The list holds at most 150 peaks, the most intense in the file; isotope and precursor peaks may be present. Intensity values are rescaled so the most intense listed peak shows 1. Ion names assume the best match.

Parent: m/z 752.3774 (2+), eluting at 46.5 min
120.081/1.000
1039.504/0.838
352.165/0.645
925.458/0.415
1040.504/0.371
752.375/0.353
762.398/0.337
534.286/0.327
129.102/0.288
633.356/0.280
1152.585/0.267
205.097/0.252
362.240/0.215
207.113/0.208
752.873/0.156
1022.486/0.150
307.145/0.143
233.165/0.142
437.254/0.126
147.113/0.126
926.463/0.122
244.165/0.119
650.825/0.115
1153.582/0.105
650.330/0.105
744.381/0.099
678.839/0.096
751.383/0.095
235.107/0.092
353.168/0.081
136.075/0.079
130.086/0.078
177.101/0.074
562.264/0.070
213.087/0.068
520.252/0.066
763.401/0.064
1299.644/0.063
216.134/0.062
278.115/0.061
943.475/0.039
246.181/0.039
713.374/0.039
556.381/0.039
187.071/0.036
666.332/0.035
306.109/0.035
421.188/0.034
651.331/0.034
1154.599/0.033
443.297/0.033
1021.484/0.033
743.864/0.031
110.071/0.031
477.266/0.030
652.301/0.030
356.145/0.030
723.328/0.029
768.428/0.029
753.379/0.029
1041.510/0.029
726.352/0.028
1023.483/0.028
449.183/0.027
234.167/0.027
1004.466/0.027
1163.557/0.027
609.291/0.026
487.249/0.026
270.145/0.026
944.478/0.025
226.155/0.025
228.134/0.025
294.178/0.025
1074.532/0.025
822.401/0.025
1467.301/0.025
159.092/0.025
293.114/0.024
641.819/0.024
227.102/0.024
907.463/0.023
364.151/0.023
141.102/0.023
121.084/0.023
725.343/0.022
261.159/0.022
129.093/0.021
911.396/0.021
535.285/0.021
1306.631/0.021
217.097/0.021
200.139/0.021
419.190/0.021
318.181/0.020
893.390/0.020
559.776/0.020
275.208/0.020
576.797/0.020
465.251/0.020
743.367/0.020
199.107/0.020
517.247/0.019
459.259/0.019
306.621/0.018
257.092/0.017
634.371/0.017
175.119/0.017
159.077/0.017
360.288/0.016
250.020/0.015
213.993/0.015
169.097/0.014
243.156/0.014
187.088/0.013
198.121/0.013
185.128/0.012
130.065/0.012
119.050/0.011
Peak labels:
147.113  y1+ +K
275.208  y2+ +K
362.240  y3+ +S
477.266  y4+ +D
534.286  y5+ +G
633.356  y6+ +V
762.398  y7+ +E
925.458  y8+ +Y
1039.504  y9+ +N
520.252  y9++
1152.585  y10+ +I
576.797  y10++
1299.644  y11+ +F
650.330  y11++
678.839  y12++ +G
205.097  b2+ +FG
352.165  b3+ +F
465.251  b4+ +I
129.102  y1-H2O+
130.086  y1-NH3+
459.259  y4-H2O+
744.381  y7-H2O+
907.463  y8-H2O+
1021.484  y9-H2O+
1022.486  y9-NH3+
641.819  y11-NH3++
187.088  b2-H2O+
562.264  b5-NH3+
177.101  a2+
437.254  a4+
743.367  precursor-H2O++
743.864  precursor-NH3++
752.375  precursor++
198.121  int SK-H2O
200.139  int IN-CO
216.134  int SK
228.134  int IN
233.165  int FI-CO
261.159  int FI
278.115  int NY
293.114  int YE
318.181  int GFI
120.081  imm F
136.075  imm Y
121.084  imm F isotope
234.167  int FI-CO isotope
353.168  b3+ isotope
535.285  y5+ isotope
752.873  precursor++ isotope
753.379  precursor++ 2nd isotope
763.401  y7+ isotope
926.463  y8+ isotope
1023.483  y9-NH3+ isotope
1040.504  y9+ isotope
1041.510  y9+ 2nd isotope
1153.582  y10+ isotope
Call: FGFINYEVGDSKK (prob. 99%)
Mods: none; Formula: C70H102N16O21; Monoisotopic mass: 1502.7405 Da; Explained intensity: 78%; Cleavages seen: 12 of 12; Protein's organism: Homo sapiens; Measured neutral mass: 1502.740 Da; Residues the ladder does not order: none

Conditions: Taxon: Homo sapiens. The fragmentation method was HCD.